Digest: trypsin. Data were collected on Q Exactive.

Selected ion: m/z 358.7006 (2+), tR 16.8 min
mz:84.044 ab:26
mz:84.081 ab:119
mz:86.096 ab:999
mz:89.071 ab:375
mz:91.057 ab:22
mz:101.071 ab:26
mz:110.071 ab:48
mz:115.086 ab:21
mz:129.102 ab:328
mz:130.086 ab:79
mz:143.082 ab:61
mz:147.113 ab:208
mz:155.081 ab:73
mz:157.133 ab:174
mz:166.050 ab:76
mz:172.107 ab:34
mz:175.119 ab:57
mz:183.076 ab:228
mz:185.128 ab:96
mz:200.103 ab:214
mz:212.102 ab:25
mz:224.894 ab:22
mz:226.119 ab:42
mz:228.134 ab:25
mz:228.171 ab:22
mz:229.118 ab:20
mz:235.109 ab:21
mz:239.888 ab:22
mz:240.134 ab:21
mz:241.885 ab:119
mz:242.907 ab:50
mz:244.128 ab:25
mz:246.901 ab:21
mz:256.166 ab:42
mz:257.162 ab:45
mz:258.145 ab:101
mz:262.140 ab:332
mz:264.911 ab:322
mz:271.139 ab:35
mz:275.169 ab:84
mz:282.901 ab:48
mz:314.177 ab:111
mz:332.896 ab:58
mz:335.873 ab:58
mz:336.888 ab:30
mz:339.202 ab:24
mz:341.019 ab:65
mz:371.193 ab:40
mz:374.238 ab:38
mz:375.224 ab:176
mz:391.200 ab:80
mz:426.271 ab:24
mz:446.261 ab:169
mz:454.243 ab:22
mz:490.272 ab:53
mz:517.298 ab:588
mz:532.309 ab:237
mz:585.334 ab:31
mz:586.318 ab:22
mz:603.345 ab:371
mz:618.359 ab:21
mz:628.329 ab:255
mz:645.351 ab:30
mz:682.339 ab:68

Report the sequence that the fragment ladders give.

The precursor ion at m/z 358.7006 carries charge 2+, so its neutral mass is 715.387 Da.

y-ion ladder, read starting at the C-terminus, from H2O plus a proton (19.018):
y1 147.113: +128.095 = K
y2 262.140: +115.027 = D
y3 375.224: +113.084 = L/I
y4 446.261: +71.037 = A
y5 517.298: +71.037 = A
y6 645.351: +128.053 = Q
What remains between the final y ion and the whole peptide (MH+)? 71.04 = A

b-ion ladder, read starting at the N-terminus, from a single proton (1.007):
b2 200.103: +199.096 = a gap that could be A + Q
b3 271.139: +71.036 = A

The matched peptide reads AQAALDK and has a calculated mass of 715.386 Da. The ladders do not distinguish L from I.

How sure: 99%
Explained peaks: {"147.11": "y1", "262.14": "y2", "375.22": "y3", "446.26": "y4", "517.30": "y5", "645.35": "y6", "200.10": "b2", "271.14": "b3", "129.10": "y1-H2O", "130.09": "y1-NH3", "244.13": "y2-H2O", "628.33": "y6-NH3", "314.18": "y6-H2O++", "183.08": "b2-NH3", "172.11": "a2", "115.09": "internal-AA-CO", "143.08": "internal-AA", "157.13": "internal-AL-CO", "185.13": "internal-AL", "229.12": "internal-LD", "256.17": "internal-AAL", "371.19": "internal-AALD", "84.04": "Q-NH3 immonium", "84.08": "K-NH3 immonium", "86.10": "L/I immonium", "101.07": "Q immonium"}